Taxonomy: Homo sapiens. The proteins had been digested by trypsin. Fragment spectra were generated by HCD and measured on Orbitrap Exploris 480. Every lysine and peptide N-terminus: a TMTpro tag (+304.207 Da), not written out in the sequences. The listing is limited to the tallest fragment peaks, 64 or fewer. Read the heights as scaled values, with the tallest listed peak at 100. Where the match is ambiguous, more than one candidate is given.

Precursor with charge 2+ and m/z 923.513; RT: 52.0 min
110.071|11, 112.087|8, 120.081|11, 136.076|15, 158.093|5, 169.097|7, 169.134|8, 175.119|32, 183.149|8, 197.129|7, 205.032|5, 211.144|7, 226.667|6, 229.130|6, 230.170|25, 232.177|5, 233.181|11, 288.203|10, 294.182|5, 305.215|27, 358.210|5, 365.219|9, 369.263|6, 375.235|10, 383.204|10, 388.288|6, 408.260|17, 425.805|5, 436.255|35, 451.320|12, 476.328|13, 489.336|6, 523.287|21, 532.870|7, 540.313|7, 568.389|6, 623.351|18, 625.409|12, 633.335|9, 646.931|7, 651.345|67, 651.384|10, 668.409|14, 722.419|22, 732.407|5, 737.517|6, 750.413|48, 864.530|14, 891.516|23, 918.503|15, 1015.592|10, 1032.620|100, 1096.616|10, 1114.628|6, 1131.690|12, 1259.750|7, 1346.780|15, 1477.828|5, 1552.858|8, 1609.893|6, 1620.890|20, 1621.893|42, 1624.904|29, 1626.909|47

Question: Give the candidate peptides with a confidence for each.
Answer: MSQVPAPVPLM(+15.99)SLR
Chance of being right: 0.99
Other candidates: none close

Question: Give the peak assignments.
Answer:
112.087  imm R-NH3
158.093  y1-NH3
175.119  y1
288.203  y2
294.182  internal-PVP
305.215  whole tag
358.210  y3-NH3
365.219  internal-VPAP
375.235  y3
408.260  a1
436.255  b1
523.287  b2
623.351  a3
633.335  b3-H2O
651.345  b3
668.409  y6-CH4SO
722.419  a4
732.407  y6
750.413  b4
864.530  y8-CH4SO
891.516  prec-CH4SO^2
918.503  b6
1032.620  y10-CH4SO
1096.616  y10
1114.628  b8
1131.690  y11-CH4SO
1259.750  y12-CH4SO
1346.780  y13-CH4SO

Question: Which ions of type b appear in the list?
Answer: b1, b2, b3, b4, b6 and b8.

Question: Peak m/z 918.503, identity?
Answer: Ion: b6. m/z: 918.503. Corresponds to the first 6 residues (MSQVPA), charge 1+.

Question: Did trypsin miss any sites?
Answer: There are none.

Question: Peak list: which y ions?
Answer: y1, y2, y3, y6 and y10.